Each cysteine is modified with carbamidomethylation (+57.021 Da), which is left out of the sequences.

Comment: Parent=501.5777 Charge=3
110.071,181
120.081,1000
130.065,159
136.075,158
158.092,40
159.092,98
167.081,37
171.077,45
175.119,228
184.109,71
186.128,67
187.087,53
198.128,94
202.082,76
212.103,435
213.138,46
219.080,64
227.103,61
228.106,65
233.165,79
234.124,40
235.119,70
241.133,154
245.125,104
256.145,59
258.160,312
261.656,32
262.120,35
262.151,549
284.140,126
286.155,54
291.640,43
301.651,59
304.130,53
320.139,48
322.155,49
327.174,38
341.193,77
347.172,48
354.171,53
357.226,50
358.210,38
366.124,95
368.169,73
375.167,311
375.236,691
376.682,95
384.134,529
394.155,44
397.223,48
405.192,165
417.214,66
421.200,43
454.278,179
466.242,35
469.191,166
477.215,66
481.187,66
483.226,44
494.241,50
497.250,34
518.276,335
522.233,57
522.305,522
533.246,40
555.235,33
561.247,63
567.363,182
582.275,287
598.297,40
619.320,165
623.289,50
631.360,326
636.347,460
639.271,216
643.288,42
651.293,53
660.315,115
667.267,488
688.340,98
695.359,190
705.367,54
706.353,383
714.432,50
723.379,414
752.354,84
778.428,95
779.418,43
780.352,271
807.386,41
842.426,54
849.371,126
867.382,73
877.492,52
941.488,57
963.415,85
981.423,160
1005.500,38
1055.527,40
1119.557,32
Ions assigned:
| m/z | ion |
|---|---|
| 175.119 | y1 |
| 262.151 | y2 |
| 375.236 | y3 |
| 522.305 | y4 |
| 261.656 | y4++ |
| 636.347 | y5 |
| 723.379 | y6 |
| 384.134 | b3 |
| 481.187 | b4 |
| 667.267 | b5 |
| 780.352 | b6 |
| 867.382 | b7 |
| 981.423 | b8 |
| 158.092 | y1-NH3 |
| 245.125 | y2-NH3 |
| 357.226 | y3-H2O |
| 358.210 | y3-NH3 |
| 619.320 | y5-NH3 |
| 705.367 | y6-H2O |
| 706.353 | y6-NH3 |
| 366.124 | b3-H2O |
| 849.371 | b7-H2O |
| 963.415 | b8-H2O |
| 219.080 | a2 |
| 639.271 | a5 |
| 752.354 | a6 |
| 202.082 | int. SN |
| 234.124 | int. NF-CO |
| 235.119 | int. HP |
| 256.145 | int. PW-CO |
| 262.120 | int. NF |
| 284.140 | int. PW |
| 397.223 | int. PWL |
| 421.200 | int. HPW |
| 598.297 | int. PWLSN |
| 110.071 | Imm-H |
| 120.081 | Imm-F |
| 159.092 | Imm-W |
Candidate: DMHPWLSNFLSR (almost certain)
PTMs: none
Monoisotopic mass: 1501.7136 Da
Intensity explained: 56%
Protein's organism: Toxoplasma gondii
Further peaks fit a co-eluting peptide: WVPNYFLLM[+15.9949]M[+15.9949]R, 3+, precursor 501.25. Ions: b2 286.155, y2 322.155, y3 469.191, b4 497.250, y4 582.275, b5 660.315, y5 695.359, b6 807.386, y6 842.426

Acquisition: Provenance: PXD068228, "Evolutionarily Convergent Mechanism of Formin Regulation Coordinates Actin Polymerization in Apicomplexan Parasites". The biological material was derived from Toxoplasma gondii ME49. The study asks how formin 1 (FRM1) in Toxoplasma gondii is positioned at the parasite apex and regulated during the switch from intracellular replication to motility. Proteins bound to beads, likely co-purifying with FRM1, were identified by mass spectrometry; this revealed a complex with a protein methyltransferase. The sample: strain: ME49; extract: in-gel tryptic digest. Proteins were subjected to digestion with trypsin. Mass spectrometer: Orbitrap Eclipse.